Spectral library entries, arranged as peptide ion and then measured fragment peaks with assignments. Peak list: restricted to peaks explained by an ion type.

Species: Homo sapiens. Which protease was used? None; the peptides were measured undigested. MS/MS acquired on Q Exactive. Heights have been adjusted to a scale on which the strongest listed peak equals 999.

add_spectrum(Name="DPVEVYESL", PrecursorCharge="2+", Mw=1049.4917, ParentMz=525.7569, msms={132.102: (756, "y1"), 136.076: (733, "imm(Y)"), 169.134: (136, "int PV-CO"), 185.092: (99, "a2"), 197.129: (165, "int PV"), 201.124: (372, "y2-H2O"), 213.087: (123, "b2"), 219.134: (648, "y2"), 229.119: (209, "int VE"), 263.140: (84, "int VY"), 293.115: (77, "int YE"), 294.144: (98, "b3-H2O"), 312.156: (279, "b3"), 326.172: (259, "int PVE"), 423.192: (94, "b4-H2O"), 425.240: (231, "int PVEV"), 441.198: (901, "b4"), 540.265: (999, "b5"), 703.333: (371, "b6"), 832.375: (143, "b7")})
ID confidence: confident

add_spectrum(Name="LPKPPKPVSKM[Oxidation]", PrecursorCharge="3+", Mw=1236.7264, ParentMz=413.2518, msms={166.054: (54, "y1"), 183.150: (42, "a2"), 216.134: (59, "int SK"), 226.155: (203, "int PK"), 257.155: (30, "y5-CH4SO 2+"), 289.155: (108, "y5 2+"), 323.208: (323, "int PKP"), 375.558: (48, "y10 3+"), 381.181: (70, "y3"), 391.918: (32, "prec-CH4SO 3+"), 480.250: (36, "y4"), 548.360: (39, "int PKPPK"), 562.827: (55, "y10 2+"), 577.299: (280, "y5"), 899.508: (999, "y8"), 1027.598: (115, "y9")})
ID confidence: confident

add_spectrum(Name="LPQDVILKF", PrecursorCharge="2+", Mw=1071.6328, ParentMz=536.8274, msms={120.081: (580, "imm(F)"), 166.086: (366, "y1"), 183.149: (106, "a2"), 211.144: (69, "b2"), 294.181: (214, "y2"), 328.187: (56, "int DVI"), 339.203: (77, "b3"), 341.145: (160, "int PQD"), 407.265: (85, "y3"), 440.214: (193, "int PQDV"), 441.271: (42, "int DVIL"), 454.233: (41, "b4"), 456.245: (44, "int QDVI"), 525.303: (75, "a5"), 553.296: (368, "b5"), 638.388: (102, "a6"), 666.385: (353, "b6"), 734.444: (139, "y6"), 845.479: (66, "y7-NH3"), 862.505: (153, "y7"), 942.530: (70, "y8-NH3"), 959.552: (999, "y8"), 1072.642: (92, "prec")})
ID confidence: confident

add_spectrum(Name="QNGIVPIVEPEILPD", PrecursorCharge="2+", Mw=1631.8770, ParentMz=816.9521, msms={183.149: (21, "int PI-CO"), 199.107: (19, "int EP-CO"), 211.144: (39, "int PI"), 227.103: (123, "int EP"), 231.097: (999, "y2"), 243.109: (19, "b2"), 285.156: (42, "int NGI"), 300.130: (36, "b3"), 310.212: (34, "int IVP"), 340.187: (130, "int PEI"), 344.182: (101, "y3"), 395.202: (28, "b4-H2O"), 396.187: (83, "b4-NH3"), 413.213: (98, "b4"), 439.255: (171, "y4-H2O"), 453.271: (90, "int PEIL"), 469.229: (23, "int EPEI"), 484.289: (24, "a5"), 494.272: (51, "b5-H2O"), 495.256: (97, "b5-NH3"), 512.283: (136, "b5"), 568.299: (20, "y5-H2O"), 665.349: (122, "y6-H2O"), 683.361: (40, "y6"), 705.400: (33, "b7-NH3"), 722.420: (89, "b7"), 804.459: (44, "b8-NH3"), 821.486: (103, "b8"), 932.518: (67, "b9-H2O"), 950.531: (253, "b9"), 1158.623: (26, "b11-H2O"), 1159.607: (24, "b11-NH3"), 1176.629: (161, "b11"), 1271.700: (21, "b12-H2O"), 1289.710: (80, "b12"), 1384.774: (42, "b13-H2O"), 1402.791: (51, "b13")})
ID confidence: confident

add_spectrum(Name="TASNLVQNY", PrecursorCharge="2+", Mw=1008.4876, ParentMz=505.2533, msms={136.076: (999, "imm(Y)"), 145.097: (464, "a2"), 173.092: (268, "b2"), 182.081: (750, "y1"), 202.083: (137, "int SN"), 228.135: (184, "int NL"), 273.120: (80, "int ASN"), 279.097: (297, "y2-NH3"), 296.124: (259, "y2"), 297.156: (57, "int SNL-H2O"), 315.166: (304, "int SNL"), 327.203: (68, "int NLV"), 356.156: (145, "b4-H2O"), 374.166: (164, "b4"), 386.203: (80, "int ASNL"), 406.171: (268, "y3-H2O"), 407.155: (142, "y3-NH3"), 414.236: (75, "int SNLV"), 424.182: (54, "y3"), 459.256: (162, "a5"), 469.241: (312, "b5-H2O"), 470.223: (290, "b5-NH3"), 487.251: (645, "b5"), 568.312: (183, "b6-H2O"), 569.295: (139, "b6-NH3"), 586.321: (238, "b6"), 811.393: (86, "b8-NH3")})
ID confidence: confident

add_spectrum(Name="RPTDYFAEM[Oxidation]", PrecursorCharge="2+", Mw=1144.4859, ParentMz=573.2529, msms={120.081: (91, "imm(F)"), 136.076: (257, "imm(Y)"), 166.053: (715, "y1"), 201.087: (37, "int AE"), 277.085: (466, "y2-H2O"), 295.096: (116, "y2"), 366.133: (59, "y3"), 470.236: (310, "b4"), 633.298: (360, "b5"), 752.370: (391, "a6"), 780.368: (668, "b6"), 823.410: (773, "a7"), 851.404: (999, "b7"), 952.454: (637, "a8"), 963.421: (83, "b8-NH3"), 980.448: (968, "b8")})
ID confidence: confident